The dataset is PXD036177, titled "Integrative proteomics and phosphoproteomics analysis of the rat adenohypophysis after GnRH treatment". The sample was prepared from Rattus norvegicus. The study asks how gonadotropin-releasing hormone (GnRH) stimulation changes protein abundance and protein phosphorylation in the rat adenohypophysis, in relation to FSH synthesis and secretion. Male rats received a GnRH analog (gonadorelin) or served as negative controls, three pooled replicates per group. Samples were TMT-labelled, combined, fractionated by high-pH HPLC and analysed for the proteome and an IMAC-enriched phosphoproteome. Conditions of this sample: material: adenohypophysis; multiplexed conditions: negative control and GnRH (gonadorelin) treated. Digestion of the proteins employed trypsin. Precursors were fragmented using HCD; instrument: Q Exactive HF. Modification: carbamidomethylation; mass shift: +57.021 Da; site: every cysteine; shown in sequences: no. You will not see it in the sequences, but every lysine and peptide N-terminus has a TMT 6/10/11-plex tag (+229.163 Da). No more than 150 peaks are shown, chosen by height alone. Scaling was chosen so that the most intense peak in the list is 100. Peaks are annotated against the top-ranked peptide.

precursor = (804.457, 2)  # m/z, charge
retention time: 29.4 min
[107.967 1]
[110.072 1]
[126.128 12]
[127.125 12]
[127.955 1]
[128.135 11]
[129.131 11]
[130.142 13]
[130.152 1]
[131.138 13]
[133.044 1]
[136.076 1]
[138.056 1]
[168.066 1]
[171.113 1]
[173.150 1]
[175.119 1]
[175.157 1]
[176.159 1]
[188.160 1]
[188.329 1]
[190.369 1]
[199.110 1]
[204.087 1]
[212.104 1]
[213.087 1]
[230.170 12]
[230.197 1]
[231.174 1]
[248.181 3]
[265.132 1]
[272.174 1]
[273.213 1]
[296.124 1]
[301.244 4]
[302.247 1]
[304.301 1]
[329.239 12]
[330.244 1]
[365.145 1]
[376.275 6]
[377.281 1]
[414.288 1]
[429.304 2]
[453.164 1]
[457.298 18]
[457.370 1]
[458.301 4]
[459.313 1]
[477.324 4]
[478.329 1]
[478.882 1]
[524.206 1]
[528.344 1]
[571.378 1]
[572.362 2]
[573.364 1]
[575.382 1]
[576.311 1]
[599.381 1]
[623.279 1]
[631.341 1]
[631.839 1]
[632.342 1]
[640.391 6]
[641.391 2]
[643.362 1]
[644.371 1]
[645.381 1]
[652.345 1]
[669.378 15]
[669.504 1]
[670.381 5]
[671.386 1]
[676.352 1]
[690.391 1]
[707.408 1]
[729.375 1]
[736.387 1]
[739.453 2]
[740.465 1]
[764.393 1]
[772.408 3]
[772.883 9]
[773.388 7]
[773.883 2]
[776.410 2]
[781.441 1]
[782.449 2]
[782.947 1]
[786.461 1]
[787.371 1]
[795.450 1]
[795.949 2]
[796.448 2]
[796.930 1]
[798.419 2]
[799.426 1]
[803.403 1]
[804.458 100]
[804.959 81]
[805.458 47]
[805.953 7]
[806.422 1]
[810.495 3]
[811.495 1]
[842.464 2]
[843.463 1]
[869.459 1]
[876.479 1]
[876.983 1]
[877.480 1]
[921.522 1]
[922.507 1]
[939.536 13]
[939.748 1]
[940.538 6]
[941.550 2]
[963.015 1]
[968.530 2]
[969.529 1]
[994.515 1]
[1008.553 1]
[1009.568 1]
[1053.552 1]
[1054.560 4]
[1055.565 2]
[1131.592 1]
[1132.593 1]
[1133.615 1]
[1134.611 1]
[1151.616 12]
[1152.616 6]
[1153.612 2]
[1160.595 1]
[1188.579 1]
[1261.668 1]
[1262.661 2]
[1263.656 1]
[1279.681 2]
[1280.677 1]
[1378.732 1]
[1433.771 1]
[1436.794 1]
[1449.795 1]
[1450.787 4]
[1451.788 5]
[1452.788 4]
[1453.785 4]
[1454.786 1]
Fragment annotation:
  376.275 y1 +K
  477.324 y2 +T
  640.391 y3 +Y
  739.453 y4 +V
  810.495 y5 +A
  939.536 y6 +E
  1054.560 y7 +N[Deamidated]
  1151.616 y8 +P
  576.311 y8++
  1279.681 y9 +Q
  329.239 b1 +V
  457.298 b2 +Q
  669.378 b4 +PN[Deamidated]
  798.419 b5 +E
  869.459 b6 +A
  968.530 b7 +V
  1131.592 b8 +Y
  459.313 y2-H2O
  921.522 y6-H2O
  922.507 y6-NH3
  1133.615 y8-H2O
  1261.668 y9-H2O
  1262.661 y9-NH3
  631.341 y9-H2O++
  652.345 b4-NH3
  301.244 a1
  429.304 a2
  795.450 precursor-H2O++
  795.949 precursor-NH3++
  804.458 precursor++
  171.113 internal AV
  213.087 internal PN[Deamidated]
  136.076 immonium Y
  230.170 tag ion
  126.128 reporter
  127.125 reporter
  128.135 reporter
  129.131 reporter
  130.142 reporter
  131.138 reporter
  231.174 tag ion isotope
  302.247 a1 isotope
  330.244 b1 isotope
  377.281 y1 isotope
  458.301 b2 isotope
  478.329 y2 isotope
  631.839 y9-H2O++ isotope
  632.342 y9-H2O++ 2nd isotope
  641.391 y3 isotope
  670.381 b4 isotope
  671.386 b4 2nd isotope
  796.448 precursor-NH3++ isotope
  799.426 b5 isotope
  804.959 precursor++ isotope
  805.458 precursor++ 2nd isotope
  805.953 precursor++ 3rd isotope
  811.495 y5 isotope
  940.538 y6 isotope
  969.529 b7 isotope
  1055.565 y7 isotope
  1132.593 b8 isotope
  1134.611 y8-H2O isotope
  1152.616 y8 isotope
  1153.612 y8 2nd isotope
  1263.656 y9-NH3 isotope
  1280.677 y9 isotope
Possible sequences: {"VQPN[Deamidated]EAVYTK": 0.99}
Molecular formula: C67[13C]8H120N14[15N]2O22
Calculated mass: 1606.8972 Da
Explained intensity: 83%
Backbone bonds with an ion: 9 of 9
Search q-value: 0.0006
Protein: Glucose-6-phosphate 1-dehydrogenase (G6pdx, P05370)